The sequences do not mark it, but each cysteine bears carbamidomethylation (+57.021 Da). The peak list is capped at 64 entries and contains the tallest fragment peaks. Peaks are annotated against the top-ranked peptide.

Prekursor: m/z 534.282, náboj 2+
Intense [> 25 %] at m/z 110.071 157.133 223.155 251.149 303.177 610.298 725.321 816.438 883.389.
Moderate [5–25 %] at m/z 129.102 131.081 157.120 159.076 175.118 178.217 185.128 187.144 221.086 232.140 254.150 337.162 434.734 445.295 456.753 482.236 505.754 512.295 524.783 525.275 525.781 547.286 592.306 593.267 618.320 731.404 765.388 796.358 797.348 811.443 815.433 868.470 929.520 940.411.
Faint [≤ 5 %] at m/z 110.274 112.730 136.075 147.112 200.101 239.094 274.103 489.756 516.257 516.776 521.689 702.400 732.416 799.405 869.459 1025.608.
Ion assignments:
m/z 110.071: imm(H)
m/z 175.118: y(1)
m/z 200.101: b(2)
m/z 232.140: y(2)
m/z 337.162: b(3)
m/z 434.734: y(8)(2+)
m/z 489.756: y(9)-H2O(2+)
m/z 525.275: precursor-H2O(2+)
m/z 547.286: y(5)
m/z 618.320: y(6)
m/z 731.404: y(7)
m/z 868.470: y(8)
ID: AQHIASIDGR - 0.99
Modifications: none
Chemical formula: C44H74N16O15
Theoretical neutral mass: 1066.5520 Da
Matched intensity: 20%
Species: Homo sapiens
Termini: one end was not made by the enzyme
Order not fixed by the main ion series: A1-Q2, S6-D8

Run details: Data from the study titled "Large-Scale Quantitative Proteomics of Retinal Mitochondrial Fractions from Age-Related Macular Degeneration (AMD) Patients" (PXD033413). Organism(s): Homo sapiens. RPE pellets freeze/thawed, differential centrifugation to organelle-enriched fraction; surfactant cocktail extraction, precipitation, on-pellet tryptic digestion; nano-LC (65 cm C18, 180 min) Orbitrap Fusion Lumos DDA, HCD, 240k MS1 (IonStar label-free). Experimental condition: material: retinal pigment epithelium, organelle-enriched fraction; clinical group: early AMD (Minnesota Grading System stage 2). The proteins underwent trypsin digestion. Measured on Orbitrap Fusion Lumos.